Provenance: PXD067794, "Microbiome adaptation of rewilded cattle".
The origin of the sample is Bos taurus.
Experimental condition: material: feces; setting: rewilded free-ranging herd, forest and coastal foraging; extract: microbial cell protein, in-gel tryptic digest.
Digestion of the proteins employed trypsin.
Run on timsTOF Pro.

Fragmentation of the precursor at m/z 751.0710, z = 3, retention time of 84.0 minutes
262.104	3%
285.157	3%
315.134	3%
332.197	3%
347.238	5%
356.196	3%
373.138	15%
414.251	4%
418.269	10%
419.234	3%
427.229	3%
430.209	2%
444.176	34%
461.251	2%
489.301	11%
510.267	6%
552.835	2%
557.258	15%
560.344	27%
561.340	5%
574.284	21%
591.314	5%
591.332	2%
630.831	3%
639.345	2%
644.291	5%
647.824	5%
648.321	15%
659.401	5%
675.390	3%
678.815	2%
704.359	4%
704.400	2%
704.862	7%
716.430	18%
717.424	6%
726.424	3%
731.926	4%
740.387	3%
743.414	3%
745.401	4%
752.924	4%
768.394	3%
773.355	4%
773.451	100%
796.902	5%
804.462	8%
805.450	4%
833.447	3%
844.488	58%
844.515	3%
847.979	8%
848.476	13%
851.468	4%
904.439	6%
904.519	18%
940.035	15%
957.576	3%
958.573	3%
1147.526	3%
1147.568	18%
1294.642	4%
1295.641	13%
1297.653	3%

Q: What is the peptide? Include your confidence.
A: (+42.01)-SDQALSFLKDFLAGGVAAAISK
Conf.: high
Not ruled out: nothing close

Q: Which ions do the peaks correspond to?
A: y4+ at 418.27, y5+ at 489.30, y6+ at 560.34, y7+ at 659.40, y8+ at 716.43, y9+ at 773.45, y10+ at 844.49, y11+ at 957.58, y12++ at 552.84, y16++ at 804.46, y17++ at 847.98, y18++ at 904.52, y19++ at 940.04, b3+ at 373.14, b4+ at 444.18, b5+ at 557.26, b6+ at 644.29, b8+ at 904.44, b10+ at 1147.57, b10++ at 574.28, b11+ at 1294.64, b11++ at 647.82, b12++ at 704.36, b14++ at 768.39, b15++ at 796.90, b7-H2O+ at 773.36, precursor-NH3+++ at 745.40, AGGV internal at 285.16, FLA internal at 332.20, y17++ isotope at 848.48, y11+ isotope at 958.57

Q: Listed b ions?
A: b3, b4, b5, b6, b8, b10, b11, b12, b14 and b15.